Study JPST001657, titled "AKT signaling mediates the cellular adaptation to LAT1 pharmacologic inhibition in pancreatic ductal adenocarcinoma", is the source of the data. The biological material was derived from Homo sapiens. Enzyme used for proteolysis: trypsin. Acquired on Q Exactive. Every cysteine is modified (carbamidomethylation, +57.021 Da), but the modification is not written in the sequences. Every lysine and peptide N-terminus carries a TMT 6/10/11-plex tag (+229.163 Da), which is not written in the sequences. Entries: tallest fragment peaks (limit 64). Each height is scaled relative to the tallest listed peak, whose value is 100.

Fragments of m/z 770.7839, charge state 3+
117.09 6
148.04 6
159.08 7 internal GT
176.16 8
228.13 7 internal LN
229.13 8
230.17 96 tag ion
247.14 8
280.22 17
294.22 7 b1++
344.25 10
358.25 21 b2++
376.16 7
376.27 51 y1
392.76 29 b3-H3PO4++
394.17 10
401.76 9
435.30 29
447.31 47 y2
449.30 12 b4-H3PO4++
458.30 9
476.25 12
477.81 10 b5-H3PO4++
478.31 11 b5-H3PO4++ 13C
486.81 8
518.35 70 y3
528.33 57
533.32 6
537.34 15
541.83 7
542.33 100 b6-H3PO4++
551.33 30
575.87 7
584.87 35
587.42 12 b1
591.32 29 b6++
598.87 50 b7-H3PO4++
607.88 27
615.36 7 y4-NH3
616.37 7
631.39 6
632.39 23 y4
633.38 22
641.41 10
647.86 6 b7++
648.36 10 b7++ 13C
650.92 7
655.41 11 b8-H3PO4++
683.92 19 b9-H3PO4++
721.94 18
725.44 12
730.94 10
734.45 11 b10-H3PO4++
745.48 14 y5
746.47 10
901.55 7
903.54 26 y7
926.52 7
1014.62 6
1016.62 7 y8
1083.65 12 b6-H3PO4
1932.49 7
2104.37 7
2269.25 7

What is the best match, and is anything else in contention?
KQS(ph)LGELIGTLNAAK (firm)

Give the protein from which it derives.
Triosephosphate isomerase (TPI1, P60174), residues 19 to 33.

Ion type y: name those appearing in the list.
y1, y2, y3, y4, y5, y7 and y8.

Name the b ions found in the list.
b1, b2, b6 and b7.

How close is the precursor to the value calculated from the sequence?
With a calculated m/z of 770.7849, the error comes to -1.3 ppm.